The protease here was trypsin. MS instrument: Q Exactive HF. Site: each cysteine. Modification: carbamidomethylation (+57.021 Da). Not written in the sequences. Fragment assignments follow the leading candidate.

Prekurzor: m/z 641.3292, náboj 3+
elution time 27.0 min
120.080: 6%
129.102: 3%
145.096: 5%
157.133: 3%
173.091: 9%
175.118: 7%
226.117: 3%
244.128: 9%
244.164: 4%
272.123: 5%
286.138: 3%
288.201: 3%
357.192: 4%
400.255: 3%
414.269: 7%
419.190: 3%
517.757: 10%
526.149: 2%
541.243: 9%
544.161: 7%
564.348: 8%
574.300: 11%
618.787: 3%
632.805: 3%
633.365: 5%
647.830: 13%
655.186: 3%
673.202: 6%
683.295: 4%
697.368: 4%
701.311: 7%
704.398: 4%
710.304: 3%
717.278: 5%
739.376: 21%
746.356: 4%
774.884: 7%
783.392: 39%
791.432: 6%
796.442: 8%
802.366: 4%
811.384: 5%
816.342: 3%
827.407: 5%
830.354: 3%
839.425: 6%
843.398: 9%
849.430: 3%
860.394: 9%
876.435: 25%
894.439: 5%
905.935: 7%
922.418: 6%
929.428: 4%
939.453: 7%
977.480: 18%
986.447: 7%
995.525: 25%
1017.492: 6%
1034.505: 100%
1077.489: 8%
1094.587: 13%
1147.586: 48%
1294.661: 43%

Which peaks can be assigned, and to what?
175.118: y1; 541.243: y4; 739.376: y6; 876.435: y7; 977.480: y8; 1034.505: y9; 517.757: y9^2; 1147.586: y10; 574.300: y10^2; 1294.661: y11; 647.830: y11^2; 697.368: y12^2; 783.392: y14^2; 173.091: b2; 244.128: b3; 1017.492: y9-17; 746.356: y13-17^2; 774.884: y14-17^2; 226.117: b3-18; 145.096: a2; 272.123: int GDV; 286.138: int IGD; 419.190: int GDVF; 120.080: imm. F

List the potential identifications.
#1 TAAIGDVFLGTHVVNHDR 99%
Probable second peptide in the scan: LDETSHFVGFSAFNKPK (3+, m/z 641.99): 244.164: y2; 633.365: y5; 683.295: b6; 791.432: y7; 929.428: b8; 986.447: b9; 995.525: y9; 1094.587: y10